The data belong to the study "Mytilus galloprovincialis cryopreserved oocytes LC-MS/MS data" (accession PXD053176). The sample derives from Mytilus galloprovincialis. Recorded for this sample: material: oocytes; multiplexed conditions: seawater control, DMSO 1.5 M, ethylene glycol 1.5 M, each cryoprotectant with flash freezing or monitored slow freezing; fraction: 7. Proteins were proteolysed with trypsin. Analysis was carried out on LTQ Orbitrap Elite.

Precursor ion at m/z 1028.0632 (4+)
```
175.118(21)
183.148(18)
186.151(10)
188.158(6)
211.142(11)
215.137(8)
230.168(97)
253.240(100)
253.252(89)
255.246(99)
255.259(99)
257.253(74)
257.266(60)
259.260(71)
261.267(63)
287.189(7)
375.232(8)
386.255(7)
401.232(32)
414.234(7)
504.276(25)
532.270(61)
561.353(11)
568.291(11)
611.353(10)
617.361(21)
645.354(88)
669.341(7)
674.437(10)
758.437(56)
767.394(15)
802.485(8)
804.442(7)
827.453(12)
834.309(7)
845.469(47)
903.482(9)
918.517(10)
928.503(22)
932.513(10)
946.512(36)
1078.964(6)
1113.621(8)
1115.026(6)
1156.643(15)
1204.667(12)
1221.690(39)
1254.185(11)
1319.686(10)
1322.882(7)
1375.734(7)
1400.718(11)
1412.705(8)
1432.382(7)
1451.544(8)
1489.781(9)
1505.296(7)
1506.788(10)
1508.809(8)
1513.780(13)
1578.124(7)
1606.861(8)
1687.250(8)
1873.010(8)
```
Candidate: [TMT6plex]-GNMLLSTPILEDIK[TMT6plex]IEYDVNGNPK[TMT6plex]SFGTTVR
Probability correct: 90%
Close rivals: n/a
Calculated monoisotopic mass: 4108.2487 Da
Mass error: -6.1 ppm
Share of listed intensity explained: 43%
Stretches of unproven order: P8-I9, L10-D12, I13-E16, Y17-V19, N20-N22, P23-K24, S25-T28, T29-V30
Ion assignments:
ion	m/z
y1	175.118
tag ion	230.168
b1	287.189
y3	375.232
b2	401.232
a3	504.276
b3	532.270
int(PILED)	568.291
y9^2+	611.353
a4	617.361
b4	645.354
b5	758.437
y7	767.394
b6-18	827.453
b6	845.469
a7	918.517
b7-18	928.503
b7	946.512
b16^2+	1113.621
b9	1156.643
y9-17	1204.667
y9	1221.690
y11-17	1375.734
y12-17	1489.781
y12	1506.788
b12	1513.780